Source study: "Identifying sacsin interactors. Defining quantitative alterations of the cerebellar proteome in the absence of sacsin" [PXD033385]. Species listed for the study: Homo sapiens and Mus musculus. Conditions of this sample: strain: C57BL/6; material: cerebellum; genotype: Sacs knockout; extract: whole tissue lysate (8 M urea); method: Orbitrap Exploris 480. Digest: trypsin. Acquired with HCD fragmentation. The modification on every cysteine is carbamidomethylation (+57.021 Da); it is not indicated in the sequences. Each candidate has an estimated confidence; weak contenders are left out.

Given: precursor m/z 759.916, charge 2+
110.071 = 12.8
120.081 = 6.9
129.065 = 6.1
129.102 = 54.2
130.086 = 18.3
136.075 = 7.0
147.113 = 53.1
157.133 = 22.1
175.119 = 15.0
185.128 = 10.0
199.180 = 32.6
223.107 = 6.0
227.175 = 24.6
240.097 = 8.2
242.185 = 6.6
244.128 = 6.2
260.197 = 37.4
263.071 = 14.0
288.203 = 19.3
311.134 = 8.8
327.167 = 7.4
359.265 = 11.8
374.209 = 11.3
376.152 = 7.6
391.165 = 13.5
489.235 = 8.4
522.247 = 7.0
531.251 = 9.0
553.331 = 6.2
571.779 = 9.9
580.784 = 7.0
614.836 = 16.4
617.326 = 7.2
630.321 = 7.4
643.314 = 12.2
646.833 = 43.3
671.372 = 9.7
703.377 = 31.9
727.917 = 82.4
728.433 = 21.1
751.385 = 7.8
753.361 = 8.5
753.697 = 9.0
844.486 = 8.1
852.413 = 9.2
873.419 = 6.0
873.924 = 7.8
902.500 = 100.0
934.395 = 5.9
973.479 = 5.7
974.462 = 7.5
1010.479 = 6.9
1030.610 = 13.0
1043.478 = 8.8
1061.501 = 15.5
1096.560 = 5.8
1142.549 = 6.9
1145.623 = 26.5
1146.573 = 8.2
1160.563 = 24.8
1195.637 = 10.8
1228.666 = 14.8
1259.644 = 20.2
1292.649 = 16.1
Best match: ILM(+15.99)DKPEMSVVLK, probability 0.99
Formula: C67H119N15O20S2 | Matched intensity: 77% | Cleavages seen: 10 of 12 | Taxon: Mus musculus | Precursor neutral mass: 1517.817 Da
Fragment ions: 147.11 -> y1, 260.20 -> y2, 359.27 -> y3, 902.50 -> y8, 1030.61 -> y9, 1145.62 -> y10, 1292.65 -> y11, 646.83 -> y11²⁺, 703.38 -> y12²⁺, 227.18 -> b2, 374.21 -> b3, 489.24 -> b4, 617.33 -> b5, 974.46 -> b8, 1061.50 -> b9, 531.25 -> b9²⁺, 1160.56 -> b10, 580.78 -> b10²⁺, 1259.64 -> b11, 630.32 -> b11²⁺, 129.10 -> y1-H2O, 130.09 -> y1-NH3, 242.19 -> y2-H2O, 1228.67 -> y11-CH4SO, 614.84 -> y11-CH4SO²⁺, 671.37 -> y12-CH4SO²⁺, 553.33 -> b5-CH4SO, 1043.48 -> b9-H2O, 522.25 -> b9-H2O²⁺, 1142.55 -> b10-H2O, 571.78 -> b10-H2O²⁺, 1195.64 -> b11-CH4SO, 199.18 -> a2, 727.92 -> p-CH4SO²⁺, 244.13 -> internal DK, 263.07 -> internal M(+15.99)D, 376.15 -> internal LM(+15.99)D, 391.17 -> internal M(+15.99)DK, 643.31 -> internal PEMSVV